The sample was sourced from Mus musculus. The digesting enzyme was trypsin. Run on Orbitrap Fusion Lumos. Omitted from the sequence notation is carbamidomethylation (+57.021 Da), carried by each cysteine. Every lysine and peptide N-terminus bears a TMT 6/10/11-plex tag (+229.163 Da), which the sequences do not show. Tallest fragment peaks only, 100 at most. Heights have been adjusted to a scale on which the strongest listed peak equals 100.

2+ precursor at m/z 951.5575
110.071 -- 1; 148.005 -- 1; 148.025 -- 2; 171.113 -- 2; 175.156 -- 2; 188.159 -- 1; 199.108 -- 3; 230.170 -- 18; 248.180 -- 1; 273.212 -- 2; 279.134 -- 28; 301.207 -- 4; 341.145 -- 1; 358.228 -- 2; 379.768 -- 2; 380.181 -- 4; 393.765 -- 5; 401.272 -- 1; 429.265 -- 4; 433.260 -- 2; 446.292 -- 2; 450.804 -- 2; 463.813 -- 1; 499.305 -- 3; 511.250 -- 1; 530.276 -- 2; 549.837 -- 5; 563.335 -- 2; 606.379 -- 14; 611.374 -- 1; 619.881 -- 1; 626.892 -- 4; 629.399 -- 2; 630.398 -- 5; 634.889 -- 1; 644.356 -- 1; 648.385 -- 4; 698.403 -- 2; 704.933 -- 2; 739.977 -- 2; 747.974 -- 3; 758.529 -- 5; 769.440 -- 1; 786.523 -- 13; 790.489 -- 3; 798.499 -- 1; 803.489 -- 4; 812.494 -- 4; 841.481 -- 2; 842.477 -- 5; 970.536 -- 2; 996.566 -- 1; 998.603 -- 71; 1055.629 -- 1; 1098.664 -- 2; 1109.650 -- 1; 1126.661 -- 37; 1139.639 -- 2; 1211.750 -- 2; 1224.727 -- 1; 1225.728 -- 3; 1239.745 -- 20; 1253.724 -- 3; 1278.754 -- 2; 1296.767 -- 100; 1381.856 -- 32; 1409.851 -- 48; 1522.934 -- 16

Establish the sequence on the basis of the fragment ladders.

Neutral precursor mass: 1901.100 Da, from m/z 951.5575 at charge 2+.

b ladder, read from the N-terminal end, beginning with a proton (1.007):
b1 301.207: +300.200 = A with the terminal +229.16
b2 358.228: +57.021 = G
b3 429.265: +71.037 = A
b4 786.523: +357.258 = K(+229.16)
b6 998.603: +212.080 = a gap that may be D + P (this step gives no order)
b7 1126.661: +128.058 = Q
b8 1239.745: +113.084 = L/I
b9 1296.767: +57.022 = G
b10 1409.851: +113.084 = L/I
b11 1522.934: +113.083 = L/I
What is left from the last b ion to MH+ less water: 361.16 = an unresolved gap

That gives AGAK<gap 212.080>QLGLL<gap 361.16>; these steps do not settle the rest. L = Leu or Ile.

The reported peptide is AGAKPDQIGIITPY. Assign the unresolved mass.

PD weighs 212.080, for the gap of 212.080.
TPY weighs 361.164, for the gap of 361.16.
Total: 1901.103 Da calculated, 1901.100 Da from the precursor.

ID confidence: 99%
Assignments:
IG internal 171.11
TP internal 199.11
whole tag 230.17
a1+ 273.21
y2+ 279.13
b1+ 301.21
PDQ internal 341.15
b2+ 358.23
y3+ 380.18
a3+ 401.27
b3+ 429.27
PDQIG internal 511.25
b8-H2O++ 611.37
KPDQ internal 698.40
a4+ 758.53
b4+ 786.52
b12-H2O++ 803.49
b12++ 812.49
b6+ 998.60
a7+ 1098.66
b7+ 1126.66
a8+ 1211.75
b8+ 1239.75
b9-H2O+ 1278.75
b9+ 1296.77
a10+ 1381.86
b10+ 1409.85
b11+ 1522.93